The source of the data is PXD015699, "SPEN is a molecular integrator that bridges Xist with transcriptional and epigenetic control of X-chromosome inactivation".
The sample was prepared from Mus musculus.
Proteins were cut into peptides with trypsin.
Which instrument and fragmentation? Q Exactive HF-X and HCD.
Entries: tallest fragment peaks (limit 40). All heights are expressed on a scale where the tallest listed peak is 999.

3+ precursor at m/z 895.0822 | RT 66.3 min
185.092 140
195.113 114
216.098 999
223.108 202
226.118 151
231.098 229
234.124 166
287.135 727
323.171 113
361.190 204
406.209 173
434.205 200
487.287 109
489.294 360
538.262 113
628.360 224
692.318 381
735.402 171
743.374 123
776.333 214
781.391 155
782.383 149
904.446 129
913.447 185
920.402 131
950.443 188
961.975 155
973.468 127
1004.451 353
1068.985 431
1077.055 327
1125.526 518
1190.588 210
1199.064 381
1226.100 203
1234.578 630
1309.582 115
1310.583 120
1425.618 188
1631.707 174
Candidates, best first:
1) SQAFIEMETREDAMAMVDHCLKK [90%]
Elemental formula: C112H183N31O37S4; Error: -1.0 ppm; Observed mass: 2682.225 Da; Order taken from the database: S1-Q2, M7-D18, H19-K23
Peaks accounted for:
185.092 140 unassigned
195.113 114 unassigned
216.098 999 b2
223.108 202 unassigned
226.118 151 unassigned
231.098 229 internal ET
234.124 166 unassigned
287.135 727 b3
323.171 113 unassigned
361.190 204 unassigned
406.209 173 a4
434.205 200 b4
487.287 109 unassigned
489.294 360 unassigned
538.262 113 unassigned
628.360 224 y5
692.318 381 unassigned
735.402 171 unassigned
743.374 123 unassigned
776.333 214 unassigned
781.391 155 unassigned
782.383 149 unassigned
904.446 129 unassigned
913.447 185 unassigned
920.402 131 unassigned
950.443 188 unassigned
961.975 155 unassigned
973.468 127 unassigned
1004.451 353 y17^2
1068.985 431 y18^2
1077.055 327 unassigned
1125.526 518 y19^2
1190.588 210 unassigned
1199.064 381 y20^2
1226.100 203 unassigned
1234.578 630 y21^2
1309.582 115 unassigned
1310.583 120 unassigned
1425.618 188 unassigned
1631.707 174 unassigned